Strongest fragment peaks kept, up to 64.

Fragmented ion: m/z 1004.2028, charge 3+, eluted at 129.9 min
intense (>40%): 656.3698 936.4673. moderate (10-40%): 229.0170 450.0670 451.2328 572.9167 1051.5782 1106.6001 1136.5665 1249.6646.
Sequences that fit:
1. IRSDALPPQQPIC(cam)TLAISLPEYTGEIK - 60%
Neutral mass: 3009.587 Da
Fragment annotation:
656.3698: b6+
936.4673: y8+
1106.6001: b10+
1136.5665: y10+
1249.6646: y11+

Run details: Organism(s): Caenorhabditis elegans. The sample: material: whole animals, neuronal proteins labelled by TurboID; genotype: pkc-1(nj3) loss of function; pan-neuronal TurboID; time: young adult; extract: streptavidin-enriched proteins, total peptides. Digested with trypsin. Instrument: Q Exactive HF; fragmentation: HCD.